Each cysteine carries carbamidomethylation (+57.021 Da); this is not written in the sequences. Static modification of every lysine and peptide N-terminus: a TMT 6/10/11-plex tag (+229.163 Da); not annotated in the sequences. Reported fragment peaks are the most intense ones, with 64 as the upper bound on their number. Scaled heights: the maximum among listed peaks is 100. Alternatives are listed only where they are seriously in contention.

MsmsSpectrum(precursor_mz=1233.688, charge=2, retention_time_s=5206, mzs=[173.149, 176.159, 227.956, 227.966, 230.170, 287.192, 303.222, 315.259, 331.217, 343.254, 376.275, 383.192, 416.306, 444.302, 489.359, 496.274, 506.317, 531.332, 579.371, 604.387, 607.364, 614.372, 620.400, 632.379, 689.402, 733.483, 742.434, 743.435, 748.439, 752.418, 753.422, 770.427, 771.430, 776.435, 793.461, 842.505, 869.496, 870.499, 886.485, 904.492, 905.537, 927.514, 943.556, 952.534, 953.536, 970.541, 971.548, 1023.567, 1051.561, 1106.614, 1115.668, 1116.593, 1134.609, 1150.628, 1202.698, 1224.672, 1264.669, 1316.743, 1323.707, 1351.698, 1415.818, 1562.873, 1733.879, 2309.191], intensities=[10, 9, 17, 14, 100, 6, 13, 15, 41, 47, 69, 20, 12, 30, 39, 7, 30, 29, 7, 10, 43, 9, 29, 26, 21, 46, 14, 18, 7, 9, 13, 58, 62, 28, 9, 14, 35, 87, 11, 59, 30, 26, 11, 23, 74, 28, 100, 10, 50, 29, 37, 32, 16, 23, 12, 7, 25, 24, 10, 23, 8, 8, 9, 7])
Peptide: TISTGSQFVNSPIGDLMIK 99%
Modifications: only the fixed ones; Elemental formula: C104[13C]8H186N24[15N]2O33S; Calculated mass: 2465.3605 Da; Explained intensity: 51%; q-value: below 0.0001
Peak annotations: [(376.275, "y1+"), (489.359, "y2+"), (620.400, "y3+"), (733.483, "y4+"), (905.537, "y6+"), (1115.668, "y8+"), (1202.698, "y9+"), (1316.743, "y10+"), (1415.818, "y11+"), (1562.873, "y12+"), (331.217, "b1+"), (444.302, "b2+"), (531.332, "b3+"), (632.379, "b4+"), (689.402, "b5+"), (776.435, "b6+"), (904.492, "b7+"), (1051.561, "b8+"), (1150.628, "b9+"), (1264.669, "b10+"), (1351.698, "b11+"), (1733.879, "b15+"), (614.372, "b4-H2O+"), (886.485, "b7-H2O+"), (303.222, "a1+"), (416.306, "a2+"), (604.387, "a4+"), (748.439, "a6+"), (1023.567, "a8+"), (1323.707, "a11+"), (1224.672, "precursor-H2O++"), (383.192, "PIGD internal"), (496.274, "PIGDL internal"), (230.170, "cleaved tag")]

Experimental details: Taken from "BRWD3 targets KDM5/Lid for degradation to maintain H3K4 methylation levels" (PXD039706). Sample origin: Drosophila melanogaster. The peptides come from proteins digested with trypsin. Instrument: Orbitrap Fusion; fragmentation: HCD.